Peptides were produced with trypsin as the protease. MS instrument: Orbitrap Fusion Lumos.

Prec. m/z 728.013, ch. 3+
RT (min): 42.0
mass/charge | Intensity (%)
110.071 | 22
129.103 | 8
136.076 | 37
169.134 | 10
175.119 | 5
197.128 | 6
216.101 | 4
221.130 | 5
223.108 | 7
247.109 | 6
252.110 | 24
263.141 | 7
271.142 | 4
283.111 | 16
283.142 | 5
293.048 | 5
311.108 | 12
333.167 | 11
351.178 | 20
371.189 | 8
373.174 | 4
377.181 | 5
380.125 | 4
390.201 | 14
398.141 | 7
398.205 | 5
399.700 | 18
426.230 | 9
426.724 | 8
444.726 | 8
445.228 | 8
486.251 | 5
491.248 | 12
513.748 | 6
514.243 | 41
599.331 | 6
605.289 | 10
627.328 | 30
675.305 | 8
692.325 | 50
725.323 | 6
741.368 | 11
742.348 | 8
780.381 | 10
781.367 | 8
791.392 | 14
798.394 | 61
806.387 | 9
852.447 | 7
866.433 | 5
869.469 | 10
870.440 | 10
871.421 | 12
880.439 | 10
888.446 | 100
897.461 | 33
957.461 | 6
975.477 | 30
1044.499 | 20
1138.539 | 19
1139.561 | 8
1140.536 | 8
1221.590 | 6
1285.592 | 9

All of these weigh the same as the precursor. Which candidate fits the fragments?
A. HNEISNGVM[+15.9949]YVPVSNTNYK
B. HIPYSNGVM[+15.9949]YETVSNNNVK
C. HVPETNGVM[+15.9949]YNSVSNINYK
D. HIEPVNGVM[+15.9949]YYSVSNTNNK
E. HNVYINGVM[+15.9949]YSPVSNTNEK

E
Tally of matched b and y ions: 2 for A, 0 for B, 0 for C, 1 for D and 19 for E.

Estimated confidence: almost certain
Marked peaks:
ion	m/z
y8	888.446
b7	798.394
y6	692.325
b4	514.243
imm Y	136.076
b8	897.461
b5	627.328
y9	975.477
b2	252.110
imm H	110.071
b3	351.178
b9	1044.499
y10	1138.539
b7++	399.700
int M[+15.9949]Y-CO	283.111
y7	791.392
y3	390.201
int M[+15.9949]Y	311.108
y4	491.248
y8-NH3	871.421
b3-H2O	333.167
b6	741.368
a8	869.469
b8-NH3	880.439
y8-H2O	870.440
b7-H2O	780.381
int PV-CO	169.134
y5	605.289
y8++ isotope	445.228
b7-NH3	781.367
y8++	444.726
b6++	371.189
y1-H2O	129.103
int VY	263.141
int M[+15.9949]YS	398.141
int PV	197.128
a5	599.331
b9-H2O++	513.748
y9-H2O	957.461
int NVY	377.181
a4	486.251
int PVSN	398.205
y3-NH3	373.174
int NGV	271.142